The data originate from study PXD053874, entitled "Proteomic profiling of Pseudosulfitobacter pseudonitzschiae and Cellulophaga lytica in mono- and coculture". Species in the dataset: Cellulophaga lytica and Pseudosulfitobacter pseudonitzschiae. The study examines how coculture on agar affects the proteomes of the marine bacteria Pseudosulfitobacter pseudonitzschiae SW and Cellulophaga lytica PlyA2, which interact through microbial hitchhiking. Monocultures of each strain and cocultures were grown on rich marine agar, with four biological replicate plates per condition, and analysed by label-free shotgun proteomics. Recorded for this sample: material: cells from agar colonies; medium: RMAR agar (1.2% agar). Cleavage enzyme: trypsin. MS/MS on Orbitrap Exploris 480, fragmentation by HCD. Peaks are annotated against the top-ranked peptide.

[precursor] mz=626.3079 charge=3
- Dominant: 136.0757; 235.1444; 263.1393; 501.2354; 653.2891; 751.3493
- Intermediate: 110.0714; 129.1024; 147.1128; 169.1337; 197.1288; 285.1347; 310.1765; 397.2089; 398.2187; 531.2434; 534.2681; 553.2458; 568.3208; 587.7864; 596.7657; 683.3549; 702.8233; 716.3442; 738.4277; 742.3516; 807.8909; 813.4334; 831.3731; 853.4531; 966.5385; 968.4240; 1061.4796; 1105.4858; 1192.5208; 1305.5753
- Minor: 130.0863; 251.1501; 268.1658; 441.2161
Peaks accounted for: {"y1 +K": 147.1128, "y2 +Y": 310.1765, "y3 +M": 441.2161, "y6 +GFA": 716.3442, "y7 +D": 831.3731, "y8 +H": 968.4240, "y9 +H": 1105.4858, "y9^2+": 553.2458, "y11 +AE": 1305.5753, "y11^2+": 653.2891, "y12^2+ +V": 702.8233, "y13^2+ +P": 751.3493, "y13^3+": 501.2354, "y14^2+ +I": 807.8909, "b2 +YV": 263.1393, "y1-H2O": 129.1024, "y1-NH3": 130.0863, "a2": 235.1444, "int PV-CO": 169.1337, "int PV": 197.1288, "int PVA": 268.1658, "int PVAE": 397.2089, "int PVAEH": 534.2681, "Imm-H": 110.0714, "Imm-Y": 136.0757}
Proposed peptide: YVIPVAEHHDGFAMYK, probability 99%
Modifications: none | Chemical formula: C88H125N21O23S | Precursor error: +2.2 ppm | Cleavages seen: 11 of 15 | Source protein: alpha-L-fucosidase (Celly_0442, F0R9F5) | Position in protein: 149-164